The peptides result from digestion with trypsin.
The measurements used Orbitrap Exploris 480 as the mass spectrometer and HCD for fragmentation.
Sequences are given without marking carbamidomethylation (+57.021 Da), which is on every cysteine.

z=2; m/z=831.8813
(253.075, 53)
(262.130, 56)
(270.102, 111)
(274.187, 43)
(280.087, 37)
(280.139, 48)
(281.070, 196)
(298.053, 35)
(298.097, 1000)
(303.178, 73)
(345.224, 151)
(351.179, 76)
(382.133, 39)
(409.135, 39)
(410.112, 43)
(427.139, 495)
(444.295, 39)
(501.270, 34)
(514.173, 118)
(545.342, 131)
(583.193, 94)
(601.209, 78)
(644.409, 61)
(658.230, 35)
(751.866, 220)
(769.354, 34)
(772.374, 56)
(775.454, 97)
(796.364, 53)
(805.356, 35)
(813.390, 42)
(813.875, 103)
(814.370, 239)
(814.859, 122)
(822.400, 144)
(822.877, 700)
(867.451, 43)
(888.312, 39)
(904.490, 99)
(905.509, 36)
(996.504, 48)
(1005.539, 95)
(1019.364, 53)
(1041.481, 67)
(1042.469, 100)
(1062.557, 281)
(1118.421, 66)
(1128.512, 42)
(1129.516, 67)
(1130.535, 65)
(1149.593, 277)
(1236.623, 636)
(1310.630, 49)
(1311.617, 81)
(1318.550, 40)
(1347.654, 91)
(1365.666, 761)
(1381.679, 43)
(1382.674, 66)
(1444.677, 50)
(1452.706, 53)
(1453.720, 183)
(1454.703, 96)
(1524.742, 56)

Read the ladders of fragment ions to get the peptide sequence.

Neutral precursor mass: 1661.748 Da, from m/z 831.8813 at charge 2+.

y series, read from the C-terminus, beginning at water plus a proton (19.018):
y2 274.187: +255.169 = a gap that could be R + V
y3 345.224: +71.037 = A
y4 444.295: +99.071 = V
y5 545.342: +101.047 = T
y6 644.409: +99.067 = V
y7 775.454: +131.045 = M
y8 904.490: +129.036 = E
y9 1005.539: +101.049 = T
y10 1062.557: +57.018 = G
y11 1149.593: +87.036 = S
y12 1236.623: +87.030 = S
y13 1365.666: +129.043 = E
From the last y ion to the intact peptide (MH+): 297.09 = a gap that could be C(+57.02) + H

b series (read from the N-terminus; start 1.007, a proton):
b2 298.097: +297.090 = a gap that could be C(+57.02) + H
b3 427.139: +129.042 = E
b4 514.173: +87.034 = S
b5 601.209: +87.036 = S
b6 658.230: +57.021 = G
b8 888.312: +230.082 = a gap that could be E + T
b9 1019.364: +131.052 = M
b10 1118.421: +99.057 = V
b12 1318.550: +200.129 = a gap that could be L/I + S, or T + V
The gap from the last b ion to the whole peptide (MH+, less water) is 326.19, which corresponds to a gap, left open

Reading, N- to C-terminus: <gap 297.090>ESSGTEMVTVA<gap 255.169> (unresolved stretches are given as masses).

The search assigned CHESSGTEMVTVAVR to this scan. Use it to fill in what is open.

C[+57.0215]H weighs 297.090, for the gap of 297.090.
VR weighs 255.170, for the gap of 255.169.
Total: 1661.750 Da calculated, 1661.748 Da from the precursor.

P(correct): 99%
Peaks accounted for: 274.187 = y2; 345.224 = y3; 444.295 = y4; 545.342 = y5; 644.409 = y6; 775.454 = y7; 904.490 = y8; 1005.539 = y9; 1062.557 = y10; 1149.593 = y11; 1236.623 = y12; 1365.666 = y13; 751.866 = y14++; 298.097 = b2; 427.139 = b3; 514.173 = b4; 601.209 = b5; 658.230 = b6; 888.312 = b8; 1019.364 = b9; 1118.421 = b10; 1318.550 = b12; 1347.654 = y13-H2O; 280.087 = b2-H2O; 583.193 = b5-H2O; 270.102 = a2; 822.877 = p-H2O++